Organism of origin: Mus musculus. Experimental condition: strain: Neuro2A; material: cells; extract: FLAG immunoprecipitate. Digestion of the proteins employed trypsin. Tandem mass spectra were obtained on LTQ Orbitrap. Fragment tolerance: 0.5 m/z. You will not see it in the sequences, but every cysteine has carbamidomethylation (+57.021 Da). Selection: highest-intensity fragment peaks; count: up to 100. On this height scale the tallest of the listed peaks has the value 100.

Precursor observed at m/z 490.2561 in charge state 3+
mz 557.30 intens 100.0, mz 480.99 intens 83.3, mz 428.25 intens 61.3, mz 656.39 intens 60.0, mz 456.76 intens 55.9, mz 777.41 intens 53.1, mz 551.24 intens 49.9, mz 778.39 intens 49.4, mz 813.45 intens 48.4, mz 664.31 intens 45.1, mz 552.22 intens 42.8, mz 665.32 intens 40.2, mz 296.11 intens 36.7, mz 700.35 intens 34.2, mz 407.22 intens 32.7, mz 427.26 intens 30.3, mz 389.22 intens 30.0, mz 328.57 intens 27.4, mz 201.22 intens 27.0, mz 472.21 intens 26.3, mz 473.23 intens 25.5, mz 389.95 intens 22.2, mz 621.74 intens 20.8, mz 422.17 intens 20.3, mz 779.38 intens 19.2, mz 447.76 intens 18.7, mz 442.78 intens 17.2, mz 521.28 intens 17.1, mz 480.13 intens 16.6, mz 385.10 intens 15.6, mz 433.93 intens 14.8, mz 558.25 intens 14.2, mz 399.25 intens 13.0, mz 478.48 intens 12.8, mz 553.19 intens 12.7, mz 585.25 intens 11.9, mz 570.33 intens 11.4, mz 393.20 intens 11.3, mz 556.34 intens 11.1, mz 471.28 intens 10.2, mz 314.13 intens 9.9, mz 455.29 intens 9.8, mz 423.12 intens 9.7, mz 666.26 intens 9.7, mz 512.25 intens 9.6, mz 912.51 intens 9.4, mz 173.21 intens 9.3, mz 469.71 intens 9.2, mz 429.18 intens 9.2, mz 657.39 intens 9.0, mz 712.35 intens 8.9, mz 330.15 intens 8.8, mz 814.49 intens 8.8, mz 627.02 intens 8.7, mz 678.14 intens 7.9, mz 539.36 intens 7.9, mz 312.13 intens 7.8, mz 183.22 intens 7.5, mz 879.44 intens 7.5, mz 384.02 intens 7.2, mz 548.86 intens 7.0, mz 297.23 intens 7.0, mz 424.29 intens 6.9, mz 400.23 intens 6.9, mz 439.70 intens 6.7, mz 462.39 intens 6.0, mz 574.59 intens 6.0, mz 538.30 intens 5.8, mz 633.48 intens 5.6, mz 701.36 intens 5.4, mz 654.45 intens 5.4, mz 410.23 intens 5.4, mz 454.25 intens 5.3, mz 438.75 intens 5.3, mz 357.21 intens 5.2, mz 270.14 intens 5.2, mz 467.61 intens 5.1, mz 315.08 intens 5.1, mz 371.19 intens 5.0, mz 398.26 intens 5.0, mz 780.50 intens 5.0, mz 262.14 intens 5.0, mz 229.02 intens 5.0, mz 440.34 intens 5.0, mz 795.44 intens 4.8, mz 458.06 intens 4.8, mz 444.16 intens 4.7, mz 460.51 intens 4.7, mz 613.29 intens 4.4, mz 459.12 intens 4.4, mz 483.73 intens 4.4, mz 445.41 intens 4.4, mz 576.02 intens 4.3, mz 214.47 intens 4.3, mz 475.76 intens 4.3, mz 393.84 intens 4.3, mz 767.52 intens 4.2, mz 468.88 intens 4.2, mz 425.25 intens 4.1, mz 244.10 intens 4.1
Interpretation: LSEPGTDLVEPSPK, probability 99%
Modified residues: none | Elemental formula: C64H105N15O24 | Calculated mass: 1467.7457 Da | Precursor error: +0.5 ppm | Matched intensity: 40% | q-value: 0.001 | Protein match: PDZ domain-containing protein 8 (Pdzd8, B9EJ80) | Organism: Mus musculus | Measured neutral mass: 1467.746 Da | Stretches of unproven order: L1-S2, G5-T6, P11-S12, P13-K14
Ion assignments: a2 (173.21), b2 (201.22), y2 (244.10), b3 (330.15), a4 (399.25), b8++ (407.22), b4 (427.26), y4 (428.25), y4 iso1 (429.18), y8-H2O++ (433.93), y8++ (442.78), b9-H2O++ (447.76), b9++ (456.76), b10-H2O++ (512.25), b10++ (521.28), y5-H2O (539.36), y5 (557.30), y5 iso1 (558.25), b6 (585.25), b12++ (613.29), y6 (656.39), y6 iso1 (657.39), b7 (700.35), b7 iso1 (701.36), b8-H2O (795.44), b8 (813.45), b8 iso1 (814.49), b9 (912.51)